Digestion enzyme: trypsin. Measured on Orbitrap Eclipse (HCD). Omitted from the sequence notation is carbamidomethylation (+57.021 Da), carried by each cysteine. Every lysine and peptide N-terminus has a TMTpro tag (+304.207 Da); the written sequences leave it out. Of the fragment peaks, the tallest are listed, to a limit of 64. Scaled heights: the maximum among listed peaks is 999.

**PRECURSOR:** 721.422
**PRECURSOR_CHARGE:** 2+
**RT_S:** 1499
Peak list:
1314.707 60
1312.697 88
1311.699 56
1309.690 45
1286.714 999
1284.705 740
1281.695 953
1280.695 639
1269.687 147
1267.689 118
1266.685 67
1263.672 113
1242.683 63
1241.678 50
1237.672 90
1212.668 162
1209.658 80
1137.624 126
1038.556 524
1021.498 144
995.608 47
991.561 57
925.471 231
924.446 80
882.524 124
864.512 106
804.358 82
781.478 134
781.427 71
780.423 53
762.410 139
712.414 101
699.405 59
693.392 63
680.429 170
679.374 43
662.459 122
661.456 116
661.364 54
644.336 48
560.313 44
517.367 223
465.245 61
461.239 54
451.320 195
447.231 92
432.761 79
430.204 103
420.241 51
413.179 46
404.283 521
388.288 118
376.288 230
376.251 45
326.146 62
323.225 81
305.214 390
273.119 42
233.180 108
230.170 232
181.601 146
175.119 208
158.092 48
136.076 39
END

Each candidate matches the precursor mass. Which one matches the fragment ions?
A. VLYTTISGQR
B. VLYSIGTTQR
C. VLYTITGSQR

(A)
The b and y ions that match come to 13 for A, 7 for B and 11 for C.

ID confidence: 99%
Ions assigned: y9 (1038.556) | b1 (404.283) | intact tag (305.214) | y8 (925.471) | a1 (376.288) | b2 (517.367) | y1 (175.119) | b3 (680.429) | y7 (762.410) | b4 (781.478) | b5 (882.524) | b5-H2O (864.512) | y4-NH3 (430.204) | precursor-H2O^2 (712.414) | y4 (447.231) | y6 (661.364) | y1-NH3 (158.092) | y6-NH3 (644.336) | b6 (995.608) | y5 (560.313) | int. SGQ (273.119) | Y immonium (136.076)